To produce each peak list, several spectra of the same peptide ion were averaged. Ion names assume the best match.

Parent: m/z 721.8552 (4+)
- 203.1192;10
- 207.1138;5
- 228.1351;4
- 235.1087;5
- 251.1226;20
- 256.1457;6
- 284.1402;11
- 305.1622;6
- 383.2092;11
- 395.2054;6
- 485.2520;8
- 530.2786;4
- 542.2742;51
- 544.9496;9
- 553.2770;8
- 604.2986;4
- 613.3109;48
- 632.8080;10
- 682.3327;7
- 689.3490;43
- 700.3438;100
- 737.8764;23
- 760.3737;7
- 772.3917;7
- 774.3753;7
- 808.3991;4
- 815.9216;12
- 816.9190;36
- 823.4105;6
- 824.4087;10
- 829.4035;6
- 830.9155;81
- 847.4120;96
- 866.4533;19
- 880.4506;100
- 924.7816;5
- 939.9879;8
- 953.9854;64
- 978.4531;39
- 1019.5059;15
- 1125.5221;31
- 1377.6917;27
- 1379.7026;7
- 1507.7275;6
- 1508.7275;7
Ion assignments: 485.2520 (y3), 542.2742 (y4), 613.3109 (y5), 700.3438 (y6), 847.4120 (y7), 978.4531 (y8), 1125.5221 (y9), 1507.7275 (y12), 228.1351 (b3), 1377.6917 (b13), 689.3490 (b13++), 737.8764 (b14++), 830.9155 (b15++), 880.4506 (b16++), 953.9854 (b17++), 1019.5059 (b18++), 305.1622 (y2-NH3), 682.3327 (y6-H2O), 829.4035 (y7-H2O), 207.1138 (FS-CO internal), 235.1087 (FS internal), 256.1457 (PW-CO internal), 284.1402 (PW internal), 383.2092 (PWV internal), 530.2786 (PWVF internal), 808.3991 (PWVFMF internal), 1508.7275 (y12 M+1)
Best candidate: LGGAQQHDSVRLDPWVFMFSAGYRF (high, 90%)
Monoisotopic mass: 2883.3915 Da | Bonds covered: 11 of 24 | Stretches of unproven order: L1-G3, A4-D13, Y23-F25

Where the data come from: Sample species: Escherichia coli. Fragmentation: HCD.